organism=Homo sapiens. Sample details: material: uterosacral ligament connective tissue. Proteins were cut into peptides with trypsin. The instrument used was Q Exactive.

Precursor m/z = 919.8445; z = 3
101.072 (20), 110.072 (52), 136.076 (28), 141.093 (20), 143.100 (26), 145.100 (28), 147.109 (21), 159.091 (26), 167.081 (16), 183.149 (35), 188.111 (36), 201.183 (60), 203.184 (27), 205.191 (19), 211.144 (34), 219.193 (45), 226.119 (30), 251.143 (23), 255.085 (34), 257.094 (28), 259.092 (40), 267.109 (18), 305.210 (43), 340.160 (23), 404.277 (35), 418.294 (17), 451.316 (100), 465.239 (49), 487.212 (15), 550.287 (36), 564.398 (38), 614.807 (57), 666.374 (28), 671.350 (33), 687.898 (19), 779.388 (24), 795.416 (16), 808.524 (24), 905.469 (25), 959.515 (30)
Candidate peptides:
1. [iTRAQ8plex]-TVIGDHGDELFSVFGAPFLK[iTRAQ8plex], 90%
PTMs: an iTRAQ 8-plex tag on the N-terminus and an iTRAQ 8-plex tag on K20; Monoisotopic mass: 2756.4999 Da; Intensity explained: 34%; Bonds covered: 6 of 19; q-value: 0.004; Protein match: Liver carboxylesterase 1 (CES1, P23141); Taxon: Homo sapiens
Peak annotations: 451.316 (y1+); 564.398 (y2+); 808.524 (y4+); 550.287 (b8++); 614.807 (b9++); 671.350 (b10++); 779.388 (b12-H2O++); 226.119 (int. GAP); 110.072 (H immonium); 305.210 (cleaved tag)